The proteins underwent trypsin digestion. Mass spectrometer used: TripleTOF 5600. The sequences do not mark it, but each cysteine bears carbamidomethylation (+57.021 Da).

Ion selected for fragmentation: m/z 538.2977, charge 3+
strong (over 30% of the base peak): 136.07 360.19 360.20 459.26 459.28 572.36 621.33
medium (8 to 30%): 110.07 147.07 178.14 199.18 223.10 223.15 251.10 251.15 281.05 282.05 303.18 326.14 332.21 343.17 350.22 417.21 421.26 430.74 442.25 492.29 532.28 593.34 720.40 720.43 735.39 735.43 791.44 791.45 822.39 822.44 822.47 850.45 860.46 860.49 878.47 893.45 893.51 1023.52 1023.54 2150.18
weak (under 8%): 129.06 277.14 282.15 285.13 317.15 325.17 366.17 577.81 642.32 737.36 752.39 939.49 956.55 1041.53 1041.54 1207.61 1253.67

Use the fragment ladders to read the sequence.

The uncharged mass of the precursor at m/z 538.2977 (3+) is 1611.871 Da.

y ladder (C-terminus first), start = water + proton (19.018):
y2 303.18: +284.16 = perhaps Q + R (order unknown)
y3 360.20: +57.02 = G
y4 459.26: +99.06 = V
y5 572.36: +113.10 = L/I
y6 735.43: +163.07 = Y
From the final y ion to the full peptide (MH+): 877.45 = an open gap

Start at 1.007 (a proton) and follow the b series from the N-terminus:
b2 251.15: +250.14 = perhaps H + L/I (order unknown)
b3 350.22: +99.07 = V
b4 421.26: +71.04 = A
b5 492.29: +71.03 = A
b6 621.33: +129.04 = E
b7 720.40: +99.07 = V
b8 791.44: +71.04 = A
b9 878.47: +87.03 = S
b10 1041.54: +163.07 = Y

Sequence with mass gaps: (250.14 Da)VAAEVASYLVG(284.16 Da). L stands for leucine or isoleucine, which have the same mass.

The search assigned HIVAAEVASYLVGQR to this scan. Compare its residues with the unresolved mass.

250.14 = HI (calculated 250.143)
284.16 = QR (calculated 284.160)
Peptide mass: 1611.873 Da (calculated).

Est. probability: 99%
Marked peaks: y2 = 303.18 | y3 = 360.20 | y4 = 459.26 | y5 = 572.36 | y6 = 735.43 | y7 = 822.44 | b2 = 251.15 | b3 = 350.22 | b4 = 421.26 | b5 = 492.29 | b6 = 621.33 | b7 = 720.40 | b8 = 791.44 | b9 = 878.47 | b10 = 1041.54 | b11++ = 577.81 | b12 = 1253.67 | y3-NH3 = 343.17 | y4-NH3 = 442.25 | b3-H2O = 332.21 | b9-H2O = 860.46 | b9-H2O++ = 430.74 | b10-H2O = 1023.52 | a2 = 223.15 | a6 = 593.34 | int(SY) = 251.10 | imm H = 110.07 | imm Y = 136.07